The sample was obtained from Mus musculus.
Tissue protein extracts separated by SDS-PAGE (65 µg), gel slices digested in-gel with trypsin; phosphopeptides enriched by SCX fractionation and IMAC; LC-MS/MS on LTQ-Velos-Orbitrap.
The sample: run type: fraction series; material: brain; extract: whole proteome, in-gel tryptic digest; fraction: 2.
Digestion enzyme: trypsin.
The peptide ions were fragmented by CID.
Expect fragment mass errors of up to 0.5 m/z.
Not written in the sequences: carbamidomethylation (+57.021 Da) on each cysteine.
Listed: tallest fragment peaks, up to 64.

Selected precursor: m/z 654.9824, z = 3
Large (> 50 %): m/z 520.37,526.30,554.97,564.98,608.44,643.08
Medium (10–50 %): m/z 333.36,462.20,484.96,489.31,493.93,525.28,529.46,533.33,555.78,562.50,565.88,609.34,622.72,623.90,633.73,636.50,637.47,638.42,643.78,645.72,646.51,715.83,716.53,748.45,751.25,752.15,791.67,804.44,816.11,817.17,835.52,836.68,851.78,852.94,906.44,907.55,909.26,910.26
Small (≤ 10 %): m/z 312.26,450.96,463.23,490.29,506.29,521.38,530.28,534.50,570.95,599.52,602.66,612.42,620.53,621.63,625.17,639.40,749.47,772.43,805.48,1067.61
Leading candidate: HHPPMLVSSAASSQAEADK
ID confidence: near certain, 99%
Mods: none
Monoisotopic mass: 1961.9265 Da
Precursor mass error: -0.6 ppm
Matched intensity: 51%
Backbone bonds with an ion: 9 of 18
Source protein: Triple functional domain protein (Trio, Q0KL02)
Organism: Mus musculus
Measured neutral mass: 1961.925 Da
Ion assignments: 564.98 (b11++); 643.08 (b13-H2O++); 520.37 (b10-H2O++); 608.44 (b12++); 835.52 (y8); 816.11 (b16++); 909.26 (b18++); 529.46 (b10++); 851.78 (b17++); 906.44 (y9); 748.45 (y7); 493.93 (b9++); 836.68 (y8 iso1); 715.83 (b14++); 533.33 (y5); 907.55 (y9 iso1); 462.20 (y4); 489.31 (y10++); 333.36 (y3); 484.96 (b9-H2O++); 599.52 (b12-H2O++); 749.47 (y7 iso1)